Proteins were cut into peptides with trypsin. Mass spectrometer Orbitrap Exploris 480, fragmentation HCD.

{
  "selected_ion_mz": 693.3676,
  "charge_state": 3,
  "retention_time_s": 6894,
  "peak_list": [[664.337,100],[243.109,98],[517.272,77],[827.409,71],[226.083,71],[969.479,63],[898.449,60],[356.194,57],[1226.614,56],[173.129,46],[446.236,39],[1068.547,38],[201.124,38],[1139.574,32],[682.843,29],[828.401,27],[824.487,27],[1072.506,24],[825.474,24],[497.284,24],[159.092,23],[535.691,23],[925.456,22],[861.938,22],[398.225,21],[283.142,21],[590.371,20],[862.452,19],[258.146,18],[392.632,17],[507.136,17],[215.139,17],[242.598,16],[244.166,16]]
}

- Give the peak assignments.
  446.24 y4 | 517.27 y5 | 664.34 y6 | 827.41 y7 | 898.45 y8 | 969.48 y9 | 1068.55 y10 | 1139.57 y11 | 1226.61 y12 | 861.94 y16(2+) | 243.11 b2 | 356.19 b3 | 258.15 y2-17 | 226.08 b2-17 | 497.28 int(VLFH)

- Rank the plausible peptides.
  NQLVLFHSAVAAYFAGNQK, probability 99%

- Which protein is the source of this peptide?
  Arfaptin-1 (Arfip1, G5E8V9), residues 328 to 346; it is shared, with other genes numbering 1.

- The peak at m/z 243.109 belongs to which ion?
  m/z 243.109 is labelled b2, which refers to the first 2 residues (NQ), charge 1+.